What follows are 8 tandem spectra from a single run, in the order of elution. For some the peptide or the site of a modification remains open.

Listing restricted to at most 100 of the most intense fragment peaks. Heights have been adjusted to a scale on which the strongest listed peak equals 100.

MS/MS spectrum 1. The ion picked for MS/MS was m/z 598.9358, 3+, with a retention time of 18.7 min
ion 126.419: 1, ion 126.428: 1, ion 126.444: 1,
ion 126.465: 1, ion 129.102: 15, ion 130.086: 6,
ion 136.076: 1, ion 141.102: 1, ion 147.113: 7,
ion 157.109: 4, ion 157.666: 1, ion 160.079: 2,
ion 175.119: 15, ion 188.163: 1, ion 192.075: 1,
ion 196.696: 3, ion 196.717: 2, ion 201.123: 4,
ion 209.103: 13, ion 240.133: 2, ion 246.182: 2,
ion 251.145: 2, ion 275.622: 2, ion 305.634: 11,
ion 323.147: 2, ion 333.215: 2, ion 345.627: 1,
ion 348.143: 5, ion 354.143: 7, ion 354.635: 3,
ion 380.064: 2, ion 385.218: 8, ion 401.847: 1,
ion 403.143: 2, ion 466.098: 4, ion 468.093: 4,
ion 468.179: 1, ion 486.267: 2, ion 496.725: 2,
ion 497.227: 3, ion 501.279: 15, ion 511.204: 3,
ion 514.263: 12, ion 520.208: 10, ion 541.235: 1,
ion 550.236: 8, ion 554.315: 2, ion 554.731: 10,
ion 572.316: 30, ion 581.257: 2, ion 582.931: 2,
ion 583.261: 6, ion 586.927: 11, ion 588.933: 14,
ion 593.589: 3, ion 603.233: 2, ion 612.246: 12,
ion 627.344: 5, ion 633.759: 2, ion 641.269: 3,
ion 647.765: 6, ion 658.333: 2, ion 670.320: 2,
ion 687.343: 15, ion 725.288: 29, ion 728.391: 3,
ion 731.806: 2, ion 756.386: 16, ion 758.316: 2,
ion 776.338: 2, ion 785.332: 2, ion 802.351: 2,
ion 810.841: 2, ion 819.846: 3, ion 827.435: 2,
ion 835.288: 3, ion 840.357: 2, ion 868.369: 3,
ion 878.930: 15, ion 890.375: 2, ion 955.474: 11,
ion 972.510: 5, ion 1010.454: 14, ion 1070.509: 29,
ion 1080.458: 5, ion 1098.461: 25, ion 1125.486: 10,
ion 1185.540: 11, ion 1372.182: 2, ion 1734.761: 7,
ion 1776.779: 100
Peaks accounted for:
- 175.119: y1 +R
- 501.279: y5
- 251.145: y5²⁺
- 572.316: y6 +A
- 725.288: y7 +D[+37.9469]
- 520.208: y10²⁺ +AQD
- 641.269: y12²⁺ +LE
- 819.846: y15²⁺ +VEE
- 385.218: b3 +RVE
- 514.263: b4 +E
- 627.344: b5 +L
- 756.386: b6 +E
- 827.435: b7 +A
- 955.474: b8 +Q
- 1070.509: b9 +D
- 612.246: b10²⁺ +D[+37.9469]
- 647.765: b11²⁺ +A
- 731.806: b13²⁺ +PA
- 810.841: b15²⁺ +AS
- 157.109: y1-H2O
- 354.143: y7-H2O²⁺
- 354.635: y7-NH3²⁺
- 511.204: y10-H2O²⁺
- 497.227: b4-NH3
- 603.233: b10-H2O²⁺
- 758.316: b14-H2O²⁺
- 486.267: a4
- 728.391: a6
- 240.133: internal-APA
Proposed peptide: RVEELEAQDDAPAASR and a calcium ion in place of two protons (+37.947 Da), position not fixed by the fragments [very likely]
Neutral mass: 1793.786 Da

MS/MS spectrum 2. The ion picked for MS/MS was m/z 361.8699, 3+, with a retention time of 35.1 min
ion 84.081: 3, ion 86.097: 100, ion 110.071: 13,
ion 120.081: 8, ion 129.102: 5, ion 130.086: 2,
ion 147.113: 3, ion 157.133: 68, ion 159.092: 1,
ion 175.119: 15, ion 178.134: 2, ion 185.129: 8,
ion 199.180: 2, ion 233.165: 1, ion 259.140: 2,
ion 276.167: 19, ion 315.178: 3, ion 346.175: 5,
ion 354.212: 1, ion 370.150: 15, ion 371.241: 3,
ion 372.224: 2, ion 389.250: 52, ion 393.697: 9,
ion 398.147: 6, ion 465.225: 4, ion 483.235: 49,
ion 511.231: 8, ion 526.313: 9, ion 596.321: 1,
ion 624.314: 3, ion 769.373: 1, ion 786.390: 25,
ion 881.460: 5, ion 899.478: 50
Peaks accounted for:
- 175.119: y1 +R
- 276.167: y2 +T
- 389.250: y3 +L
- 526.313: y4 +H
- 786.390: y6 +N[-17.0265]Y
- 393.697: y6²⁺
- 899.478: y7 +L
- 185.129: b2 +AI
- 259.140: y2-NH3
- 371.241: y3-H2O
- 372.224: y3-NH3
- 881.460: y7-H2O
- 157.133: a2
- 398.147: internal-N[-17.0265]YH
- 511.231: internal-LN[-17.0265]YH
- 86.097: Imm-L/I
- 110.071: Imm-H
Proposed peptide: AILN[-17.0265]YHLTR [likely]
Neutral mass: 1082.588 Da

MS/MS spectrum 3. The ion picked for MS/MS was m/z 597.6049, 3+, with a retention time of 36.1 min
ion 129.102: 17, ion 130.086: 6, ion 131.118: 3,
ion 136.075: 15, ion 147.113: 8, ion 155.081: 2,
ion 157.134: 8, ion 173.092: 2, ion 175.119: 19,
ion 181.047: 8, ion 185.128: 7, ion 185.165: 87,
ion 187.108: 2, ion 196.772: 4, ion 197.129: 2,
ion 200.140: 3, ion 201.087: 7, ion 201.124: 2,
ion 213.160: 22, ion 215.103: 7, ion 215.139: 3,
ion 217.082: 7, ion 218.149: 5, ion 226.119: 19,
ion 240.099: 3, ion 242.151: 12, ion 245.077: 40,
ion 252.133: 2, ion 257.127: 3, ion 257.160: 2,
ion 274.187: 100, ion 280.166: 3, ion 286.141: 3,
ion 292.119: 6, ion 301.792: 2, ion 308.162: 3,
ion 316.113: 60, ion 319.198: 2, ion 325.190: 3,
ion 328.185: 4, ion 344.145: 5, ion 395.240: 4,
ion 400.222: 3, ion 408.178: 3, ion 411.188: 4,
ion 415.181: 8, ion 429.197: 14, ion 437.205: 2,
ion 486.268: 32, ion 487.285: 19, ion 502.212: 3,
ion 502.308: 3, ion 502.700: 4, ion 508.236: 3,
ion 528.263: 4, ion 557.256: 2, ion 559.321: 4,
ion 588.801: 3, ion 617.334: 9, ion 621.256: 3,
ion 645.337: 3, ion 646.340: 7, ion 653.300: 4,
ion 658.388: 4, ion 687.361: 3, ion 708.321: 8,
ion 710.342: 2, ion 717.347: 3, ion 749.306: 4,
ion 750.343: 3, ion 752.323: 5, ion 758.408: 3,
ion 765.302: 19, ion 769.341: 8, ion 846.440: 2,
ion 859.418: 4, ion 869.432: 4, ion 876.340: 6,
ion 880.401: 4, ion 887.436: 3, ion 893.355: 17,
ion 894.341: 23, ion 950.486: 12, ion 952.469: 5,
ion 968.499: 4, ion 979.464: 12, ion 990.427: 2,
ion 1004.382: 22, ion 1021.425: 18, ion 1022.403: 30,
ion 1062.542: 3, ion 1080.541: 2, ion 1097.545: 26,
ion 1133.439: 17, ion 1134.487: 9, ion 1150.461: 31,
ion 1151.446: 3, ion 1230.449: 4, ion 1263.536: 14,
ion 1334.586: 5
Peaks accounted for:
- 175.119: y1 +R
- 274.187: y2 +V
- 486.268: y4 +PD
- 894.341: y5 +C[+305.0682]
- 1022.403: y6 +Q
- 1150.461: y7 +Q
- 1263.536: y8 +L
- 1334.586: y9 +A
- 213.160: b2 +IV
- 328.185: b3 +D
- 528.263: b5 +EA
- 257.160: y2-NH3
- 876.340: y5-H2O
- 1004.382: y6-H2O
- 502.700: y6-H2O²⁺
- 1133.439: y7-NH3
- 185.165: a2
- 157.134: internal-AL-CO
- 173.092: internal-EA-CO
- 185.128: internal-AL
- 187.108: internal-VD-CO
- 201.087: internal-EA
- 215.103: internal-VD
- 217.082: internal-DE-CO
- 242.151: internal-LQ
- 245.077: internal-DE
- 257.127: internal-QQ
- 316.113: internal-DEA
- 344.145: internal-VDE
- 415.181: internal-VDEA
- 429.197: internal-DEAL
Proposed peptide: IVDEALQQC[+305.0682]PDVR [very likely]
Mass error: -2.6 ppm
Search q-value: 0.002
Neutral mass: 1789.793 Da

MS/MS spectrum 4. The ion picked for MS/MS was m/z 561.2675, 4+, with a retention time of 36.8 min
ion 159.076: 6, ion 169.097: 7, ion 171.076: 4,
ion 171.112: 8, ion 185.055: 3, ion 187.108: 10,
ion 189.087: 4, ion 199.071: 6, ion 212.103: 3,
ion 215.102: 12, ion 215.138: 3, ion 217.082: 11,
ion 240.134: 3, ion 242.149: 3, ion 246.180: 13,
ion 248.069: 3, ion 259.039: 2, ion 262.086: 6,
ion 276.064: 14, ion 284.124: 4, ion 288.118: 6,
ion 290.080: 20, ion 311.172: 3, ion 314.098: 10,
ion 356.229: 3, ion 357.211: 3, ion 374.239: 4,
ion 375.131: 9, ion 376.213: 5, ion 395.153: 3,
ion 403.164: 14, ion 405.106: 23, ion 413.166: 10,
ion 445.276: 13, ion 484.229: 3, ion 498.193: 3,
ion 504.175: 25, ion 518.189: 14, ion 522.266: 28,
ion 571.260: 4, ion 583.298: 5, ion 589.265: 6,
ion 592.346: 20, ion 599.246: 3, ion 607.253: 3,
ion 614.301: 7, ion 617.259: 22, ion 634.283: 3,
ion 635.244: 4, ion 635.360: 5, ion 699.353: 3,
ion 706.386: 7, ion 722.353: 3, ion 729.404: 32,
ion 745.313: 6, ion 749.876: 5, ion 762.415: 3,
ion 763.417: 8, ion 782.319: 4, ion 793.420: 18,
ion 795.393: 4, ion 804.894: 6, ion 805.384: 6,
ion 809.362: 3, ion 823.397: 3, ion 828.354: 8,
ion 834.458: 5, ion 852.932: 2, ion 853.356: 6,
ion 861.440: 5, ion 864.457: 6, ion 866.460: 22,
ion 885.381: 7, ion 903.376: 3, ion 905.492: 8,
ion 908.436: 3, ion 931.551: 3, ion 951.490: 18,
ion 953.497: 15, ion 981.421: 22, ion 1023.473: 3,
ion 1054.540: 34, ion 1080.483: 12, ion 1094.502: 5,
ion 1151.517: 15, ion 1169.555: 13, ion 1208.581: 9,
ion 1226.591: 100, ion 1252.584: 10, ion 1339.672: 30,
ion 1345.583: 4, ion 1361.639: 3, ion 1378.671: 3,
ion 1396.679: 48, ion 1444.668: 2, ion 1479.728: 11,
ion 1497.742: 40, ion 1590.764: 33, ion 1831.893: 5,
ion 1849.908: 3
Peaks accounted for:
- 246.180: y2 +VK
- 374.239: y3 +Q
- 445.276: y4 +A
- 592.346: y5 +F
- 729.404: y6 +H
- 866.460: y7 +H
- 953.497: y8 +S
- 1054.540: y9 +T
- 1226.591: y11 +GD
- 1339.672: y12 +L
- 1497.742: y14 +TG
- 215.102: b2 +VD
- 375.131: b3 +C[+57.0215]
- 504.175: b4 +E
- 617.259: b5 +L
- 745.313: b6 +Q
- 356.229: y3-H2O
- 357.211: y3-NH3
- 1208.581: y11-H2O
- 1378.671: y13-H2O
- 1479.728: y14-H2O
- 804.894: y15-NH3²⁺
- 861.440: y16-NH3²⁺
- 1849.908: y17-H2O
- 599.246: b5-H2O
- 828.354: b7-H2O
- 885.381: b8-H2O
- 187.108: a2
- 589.265: a5
- 159.076: internal-TG
- 171.076: internal-TS-H2O
- 171.112: internal-GL
- 189.087: internal-TS
- 199.071: internal-DT-H2O
- 217.082: internal-DT
- 242.149: internal-LQ
- 248.069: internal-DC[+57.0215]-CO
- 262.086: internal-C[+57.0215]E-CO
- 276.064: internal-DC[+57.0215]
- 290.080: internal-C[+57.0215]E
- 403.164: internal-C[+57.0215]EL
- 405.106: internal-DC[+57.0215]E
- 484.229: internal-HFAQ
- 518.189: internal-DC[+57.0215]EL
Proposed peptide: VDC[+57.0215]ELQTGLGDTSHHFAQVK [near certain]
Mass error: -3.4 ppm
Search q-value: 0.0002
Neutral mass: 2241.041 Da

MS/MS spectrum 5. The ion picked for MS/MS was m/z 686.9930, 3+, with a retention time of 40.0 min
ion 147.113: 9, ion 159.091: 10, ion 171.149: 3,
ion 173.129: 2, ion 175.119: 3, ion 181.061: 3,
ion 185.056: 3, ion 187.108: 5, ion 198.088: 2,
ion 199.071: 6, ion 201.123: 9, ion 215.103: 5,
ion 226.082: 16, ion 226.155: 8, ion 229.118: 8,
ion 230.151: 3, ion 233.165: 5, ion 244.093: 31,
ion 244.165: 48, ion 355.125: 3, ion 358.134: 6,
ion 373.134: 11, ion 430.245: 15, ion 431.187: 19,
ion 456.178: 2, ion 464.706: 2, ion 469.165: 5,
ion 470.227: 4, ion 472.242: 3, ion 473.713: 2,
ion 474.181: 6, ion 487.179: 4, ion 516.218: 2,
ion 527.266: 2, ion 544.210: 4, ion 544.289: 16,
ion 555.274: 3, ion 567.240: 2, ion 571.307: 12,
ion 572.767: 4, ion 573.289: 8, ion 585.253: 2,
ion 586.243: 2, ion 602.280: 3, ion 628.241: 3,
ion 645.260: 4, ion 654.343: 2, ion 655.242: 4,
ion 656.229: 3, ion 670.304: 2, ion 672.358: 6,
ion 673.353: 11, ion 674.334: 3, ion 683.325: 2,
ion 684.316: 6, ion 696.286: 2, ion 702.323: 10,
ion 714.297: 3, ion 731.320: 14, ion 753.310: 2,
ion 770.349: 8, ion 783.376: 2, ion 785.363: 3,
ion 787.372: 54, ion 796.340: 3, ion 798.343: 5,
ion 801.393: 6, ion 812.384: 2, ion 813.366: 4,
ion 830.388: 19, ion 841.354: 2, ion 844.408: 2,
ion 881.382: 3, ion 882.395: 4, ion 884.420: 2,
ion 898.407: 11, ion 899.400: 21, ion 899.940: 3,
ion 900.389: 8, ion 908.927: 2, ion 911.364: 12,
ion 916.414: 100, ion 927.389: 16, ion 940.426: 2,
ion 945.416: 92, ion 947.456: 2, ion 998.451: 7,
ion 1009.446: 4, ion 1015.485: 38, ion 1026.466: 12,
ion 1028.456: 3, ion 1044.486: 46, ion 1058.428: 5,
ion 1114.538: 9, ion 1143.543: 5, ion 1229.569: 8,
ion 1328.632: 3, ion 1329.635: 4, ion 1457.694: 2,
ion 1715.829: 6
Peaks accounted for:
- 147.113: y1 +K
- 244.165: y2 +P
- 430.245: y3 +W
- 544.289: y4 +N
- 787.372: y6 +NE
- 916.414: y7 +E
- 1015.485: y8 +V
- 1114.538: y9 +V
- 1229.569: y10 +D
- 1328.632: y11 +V
- 1457.694: y12 +E
- 244.093: b2 +NE
- 373.134: b3 +E
- 474.181: b4 +T
- 602.280: b5 +K
- 731.320: b6 +E
- 830.388: b7 +V
- 945.416: b8 +D
- 1044.486: b9 +V
- 1143.543: b10 +V
- 226.155: y2-H2O
- 527.266: y4-NH3
- 770.349: y6-NH3
- 898.407: y7-H2O
- 899.400: y7-NH3
- 998.451: y8-NH3
- 226.082: b2-H2O
- 355.125: b3-H2O
- 456.178: b4-H2O
- 585.253: b5-NH3
- 714.297: b6-NH3
- 812.384: b7-H2O
- 813.366: b7-NH3
- 1026.466: b9-H2O
- 187.108: internal-VD-CO
- 201.123: internal-EV-CO
- 215.103: internal-VD
- 229.118: internal-EV
- 230.151: internal-TK
- 358.134: internal-NEN
- 472.242: internal-KEVD
- 487.179: internal-ENEN
- 544.210: internal-NENW
- 159.091: Imm-W
- 1329.635: y11 isotope
Proposed peptide: NEETKEVDVVENENWPK [near certain]
Mass error: +1.5 ppm
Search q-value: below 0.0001
Neutral mass: 2057.957 Da

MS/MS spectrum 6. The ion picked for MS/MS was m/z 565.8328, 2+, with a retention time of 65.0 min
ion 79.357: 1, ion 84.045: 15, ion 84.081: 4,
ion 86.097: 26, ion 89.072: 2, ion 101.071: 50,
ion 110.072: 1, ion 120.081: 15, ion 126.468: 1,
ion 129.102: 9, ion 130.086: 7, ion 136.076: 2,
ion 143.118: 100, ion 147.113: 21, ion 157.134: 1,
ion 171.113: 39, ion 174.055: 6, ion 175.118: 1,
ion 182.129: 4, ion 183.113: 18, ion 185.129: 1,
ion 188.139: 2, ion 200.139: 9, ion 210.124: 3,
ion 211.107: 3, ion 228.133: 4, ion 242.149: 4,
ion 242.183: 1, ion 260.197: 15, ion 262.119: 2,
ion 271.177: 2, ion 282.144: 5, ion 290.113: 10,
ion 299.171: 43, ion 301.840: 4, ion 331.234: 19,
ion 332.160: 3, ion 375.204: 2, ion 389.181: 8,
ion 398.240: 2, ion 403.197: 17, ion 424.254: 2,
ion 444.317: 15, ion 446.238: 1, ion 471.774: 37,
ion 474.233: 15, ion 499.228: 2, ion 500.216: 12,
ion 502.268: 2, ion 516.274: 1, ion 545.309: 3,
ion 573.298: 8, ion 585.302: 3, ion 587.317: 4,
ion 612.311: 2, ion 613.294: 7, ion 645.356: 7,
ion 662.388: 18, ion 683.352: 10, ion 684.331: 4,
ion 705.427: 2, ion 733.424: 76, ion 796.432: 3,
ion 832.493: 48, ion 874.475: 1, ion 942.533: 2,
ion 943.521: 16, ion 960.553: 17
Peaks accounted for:
- 147.113: y1 +K
- 260.197: y2 +L
- 331.234: y3 +A
- 444.317: y4 +L
- 662.388: y5 +W[+31.9898]
- 733.424: y6 +A
- 832.493: y7 +V
- 960.553: y8 +Q
- 171.113: b2 +GI
- 299.171: b3 +Q
- 398.240: b4 +V
- 129.102: y1-H2O
- 130.086: y1-NH3
- 645.356: y5-NH3
- 943.521: y8-NH3
- 282.144: b3-NH3
- 143.118: a2
- 271.177: a3
- 157.134: internal-LA-CO
- 185.129: internal-LA
- 200.139: internal-QV-CO
- 228.133: internal-QV
- 242.149: internal-IQ
- 262.119: internal-AW[+31.9898]-CO
- 290.113: internal-AW[+31.9898]
- 332.160: internal-W[+31.9898]L
- 389.181: internal-VAW[+31.9898]
- 403.197: internal-AW[+31.9898]L
- 474.233: internal-AW[+31.9898]LA
- 502.268: internal-VAW[+31.9898]L
- 84.045: Imm-Q-NH3
- 84.081: Imm-K-NH3
- 86.097: Imm-L/I
- 101.071: Imm-Q
Proposed peptide: GIQVAW[+31.9898]LALK [very likely]
Mass error: +1.3 ppm
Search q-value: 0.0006
Neutral mass: 1129.651 Da

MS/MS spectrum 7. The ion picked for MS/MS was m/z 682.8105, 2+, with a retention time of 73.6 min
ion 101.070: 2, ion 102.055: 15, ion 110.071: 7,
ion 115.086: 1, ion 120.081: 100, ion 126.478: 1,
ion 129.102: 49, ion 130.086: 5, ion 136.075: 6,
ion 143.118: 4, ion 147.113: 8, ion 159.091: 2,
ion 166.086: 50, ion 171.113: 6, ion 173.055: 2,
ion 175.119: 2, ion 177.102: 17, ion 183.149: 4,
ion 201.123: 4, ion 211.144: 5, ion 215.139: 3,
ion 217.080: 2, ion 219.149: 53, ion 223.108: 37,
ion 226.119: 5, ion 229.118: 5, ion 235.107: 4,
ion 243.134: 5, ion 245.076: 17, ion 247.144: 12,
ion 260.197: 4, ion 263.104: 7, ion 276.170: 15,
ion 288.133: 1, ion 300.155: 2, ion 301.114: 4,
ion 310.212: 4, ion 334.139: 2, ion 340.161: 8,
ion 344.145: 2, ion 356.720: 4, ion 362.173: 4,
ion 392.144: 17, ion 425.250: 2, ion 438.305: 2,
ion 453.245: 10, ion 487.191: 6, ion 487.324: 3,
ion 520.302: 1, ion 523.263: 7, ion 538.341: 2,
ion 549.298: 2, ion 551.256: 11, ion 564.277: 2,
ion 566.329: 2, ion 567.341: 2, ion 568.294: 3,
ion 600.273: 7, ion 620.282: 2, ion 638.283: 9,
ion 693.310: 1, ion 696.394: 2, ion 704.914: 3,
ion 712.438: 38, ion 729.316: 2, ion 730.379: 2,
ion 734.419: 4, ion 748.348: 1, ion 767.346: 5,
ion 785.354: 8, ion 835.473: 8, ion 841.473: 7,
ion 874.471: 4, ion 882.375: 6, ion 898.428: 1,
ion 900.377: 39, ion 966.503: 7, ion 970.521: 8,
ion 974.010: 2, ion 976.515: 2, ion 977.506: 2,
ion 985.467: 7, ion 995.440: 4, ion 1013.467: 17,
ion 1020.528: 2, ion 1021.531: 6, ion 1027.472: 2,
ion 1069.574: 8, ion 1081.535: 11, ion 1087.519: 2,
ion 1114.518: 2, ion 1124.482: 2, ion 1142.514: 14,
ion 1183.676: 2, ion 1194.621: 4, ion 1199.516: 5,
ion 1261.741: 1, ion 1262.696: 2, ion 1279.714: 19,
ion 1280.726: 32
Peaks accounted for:
- 166.086: y1 +F
- 223.108: y2 +G
- 173.055: b2 +DG
- 301.114: b3 +Q
- 551.256: b5 +LH
- 638.283: b6 +S
- 785.354: b7 +F
- 900.377: b8 +D
- 1013.467: b9 +L
- 1142.514: b10 +E
- 1199.516: b11 +G
- 600.273: b11²⁺
- 334.139: y3-H2O
- 620.282: b6-H2O
- 767.346: b7-H2O
- 882.375: b8-H2O
- 995.440: b9-H2O
- 1124.482: b10-H2O
- 523.263: a5
- 985.467: a9
- 1114.518: a10
- 300.155: internal-LEG
- 487.191: internal-HSFD
- 101.070: Imm-Q
- 102.055: Imm-E
- 110.071: Imm-H
- 120.081: Imm-F
Proposed peptide: DGQLHSFDLEGF [near certain]
Mass error: +1.5 ppm
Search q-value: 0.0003
Neutral mass: 1363.606 Da

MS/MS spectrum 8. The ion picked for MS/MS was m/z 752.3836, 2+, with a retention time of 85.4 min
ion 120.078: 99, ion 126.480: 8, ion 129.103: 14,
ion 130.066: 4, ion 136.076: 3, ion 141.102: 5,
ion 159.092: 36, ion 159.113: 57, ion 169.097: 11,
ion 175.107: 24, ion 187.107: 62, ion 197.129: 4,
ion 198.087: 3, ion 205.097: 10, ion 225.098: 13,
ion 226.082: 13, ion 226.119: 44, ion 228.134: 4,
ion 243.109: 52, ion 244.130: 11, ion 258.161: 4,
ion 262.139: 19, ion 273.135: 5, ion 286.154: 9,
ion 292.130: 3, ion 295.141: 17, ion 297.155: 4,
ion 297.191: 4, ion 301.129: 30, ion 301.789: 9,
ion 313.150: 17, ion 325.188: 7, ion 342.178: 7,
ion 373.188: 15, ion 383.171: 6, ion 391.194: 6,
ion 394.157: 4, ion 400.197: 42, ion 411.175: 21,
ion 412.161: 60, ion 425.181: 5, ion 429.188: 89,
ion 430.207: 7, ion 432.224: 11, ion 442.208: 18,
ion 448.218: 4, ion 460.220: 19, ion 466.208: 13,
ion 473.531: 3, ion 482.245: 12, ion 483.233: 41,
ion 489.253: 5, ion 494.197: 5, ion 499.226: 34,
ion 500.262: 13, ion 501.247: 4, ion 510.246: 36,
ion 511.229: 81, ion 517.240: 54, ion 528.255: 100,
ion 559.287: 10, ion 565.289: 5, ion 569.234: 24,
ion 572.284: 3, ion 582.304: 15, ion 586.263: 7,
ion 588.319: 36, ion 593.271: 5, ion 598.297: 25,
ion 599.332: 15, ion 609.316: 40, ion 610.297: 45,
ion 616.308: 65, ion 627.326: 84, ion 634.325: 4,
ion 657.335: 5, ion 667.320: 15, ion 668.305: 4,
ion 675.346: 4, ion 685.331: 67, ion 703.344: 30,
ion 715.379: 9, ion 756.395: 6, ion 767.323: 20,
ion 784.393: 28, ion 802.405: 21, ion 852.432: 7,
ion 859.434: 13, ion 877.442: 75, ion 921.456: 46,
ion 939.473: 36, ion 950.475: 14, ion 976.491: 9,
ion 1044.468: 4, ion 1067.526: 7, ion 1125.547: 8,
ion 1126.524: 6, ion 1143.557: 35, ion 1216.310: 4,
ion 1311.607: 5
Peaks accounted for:
- 175.107: y2 +VG
- 262.139: y3 +S
- 565.289: y6 +FGV
- 877.442: y10
- 243.109: b2 +QN
- 429.188: b3 +W
- 528.255: b4 +V
- 627.326: b5 +V
- 852.432: b8 +PAG
- 939.473: b9 +S
- 1143.557: b11 +FG
- 244.130: y3-H2O
- 634.325: y7-H2O
- 859.434: y10-H2O
- 225.098: b2-H2O
- 226.082: b2-NH3
- 411.175: b3-H2O
- 412.161: b3-NH3
- 510.246: b4-H2O
- 511.229: b4-NH3
- 609.316: b5-H2O
- 610.297: b5-NH3
- 921.456: b9-H2O
- 1125.547: b11-H2O
- 1126.524: b11-NH3
- 500.262: a4
- 599.332: a5
- 141.102: internal-PA-CO
- 159.113: internal-VS-CO
- 169.097: internal-PA
- 187.107: internal-VS
- 197.129: internal-VP
- 205.097: internal-FG
- 226.119: internal-PAG
- 258.161: internal-WV-CO
- 273.135: internal-NW-CO
- 286.154: internal-WV
- 292.130: internal-GSF
- 301.129: internal-NW
- 313.150: internal-PAGS
- 325.188: internal-VPAG
- 391.194: internal-SFGV
- 400.197: internal-NWV
- 460.220: internal-PAGSF
- 517.240: internal-PAGSFG
- 120.078: Imm-F
- 159.092: Imm-W
Proposed peptide: QNWVVPAGSFGVSVG [near certain]
Mass error: +0.6 ppm
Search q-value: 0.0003
Neutral mass: 1502.753 Da

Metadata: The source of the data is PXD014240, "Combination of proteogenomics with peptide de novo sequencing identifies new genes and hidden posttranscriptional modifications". Organism of origin: Sordaria macrospora. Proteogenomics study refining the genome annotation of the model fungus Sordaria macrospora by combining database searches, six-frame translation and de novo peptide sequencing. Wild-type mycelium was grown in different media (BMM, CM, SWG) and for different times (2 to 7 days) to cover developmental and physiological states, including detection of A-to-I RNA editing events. The sample: strain: R19027 (wild type); genotype: wild type; genome: PRJNA391581; material: mycelium; time: 7 days; medium: BMM liquid medium; method: trypsin digestion, pH 8. Protease for the digest: trypsin.